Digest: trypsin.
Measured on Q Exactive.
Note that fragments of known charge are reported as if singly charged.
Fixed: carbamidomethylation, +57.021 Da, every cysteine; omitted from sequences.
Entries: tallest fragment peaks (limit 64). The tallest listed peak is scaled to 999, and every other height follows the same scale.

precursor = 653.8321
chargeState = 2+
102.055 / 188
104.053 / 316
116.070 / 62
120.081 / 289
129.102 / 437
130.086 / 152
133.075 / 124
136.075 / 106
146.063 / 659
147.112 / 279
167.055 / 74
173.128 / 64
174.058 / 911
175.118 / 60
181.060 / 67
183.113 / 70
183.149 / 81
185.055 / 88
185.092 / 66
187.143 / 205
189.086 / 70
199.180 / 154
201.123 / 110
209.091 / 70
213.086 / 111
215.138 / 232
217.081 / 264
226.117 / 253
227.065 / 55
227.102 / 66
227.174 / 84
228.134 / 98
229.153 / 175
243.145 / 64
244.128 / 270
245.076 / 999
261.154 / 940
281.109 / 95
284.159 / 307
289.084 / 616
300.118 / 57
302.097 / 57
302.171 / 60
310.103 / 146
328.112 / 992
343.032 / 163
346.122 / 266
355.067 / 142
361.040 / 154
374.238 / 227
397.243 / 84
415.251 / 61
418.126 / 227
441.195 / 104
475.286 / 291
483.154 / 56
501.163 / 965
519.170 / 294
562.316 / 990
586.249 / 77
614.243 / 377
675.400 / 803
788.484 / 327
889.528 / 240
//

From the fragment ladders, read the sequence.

The 2+ precursor ion, m/z 653.8321, has neutral mass 1305.650 Da.

We read the y series from the C-terminus, starting from water plus a proton (19.018):
y1 147.112: +128.094 = K
y2 261.154: +114.042 = N
y3 374.238: +113.084 = L/I
y4 475.286: +101.048 = T
y5 562.316: +87.030 = S
y6 675.400: +113.084 = L/I
y7 788.484: +113.084 = L/I
y8 889.528: +101.044 = T
Gap from the last y ion to MH+: 417.13 = an unresolved gap

From the N-terminus, the b series, with one proton (1.007) as its origin:
b1 174.058: +173.051 = M with the terminal +42.01
b2 289.084: +115.026 = D
b3 418.126: +129.042 = E
b4 519.170: +101.044 = T

Match: (ac)-MDETLISTINK, calculated mass 1305.649 Da. The masses do not tell L from I, so that choice is not read from the ladders.

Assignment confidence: 99%
Peak identities:
imm. E: 102.055
imm. M: 104.053
y_1-H2O: 129.102
y_1-NH3: 130.086
a_1: 146.063
y_1: 147.112
IS-CO internal: 173.128
b_1: 174.058
IS-H2O internal: 183.113
TL-CO internal: 187.143
ST internal: 189.086
LI-CO internal: 199.180
IS internal: 201.123
TL internal: 215.138
DE-CO internal: 217.081
DE-H2O internal: 227.065
LI internal: 227.174
IN internal: 228.134
y_2-H2O: 243.145
y_2-NH3: 244.128
DE internal: 245.076
y_2: 261.154
IST-H2O internal: 284.159
b_2: 289.084
IST internal: 302.171
DET-H2O internal: 328.112
DET internal: 346.122
y_3: 374.238
TLIS internal: 415.251
b_3: 418.126
y_4: 475.286
b_4-H2O: 501.163
b_4: 519.170
y_5: 562.316
b_5-H2O: 614.243
y_6: 675.400
y_7: 788.484
y_8: 889.528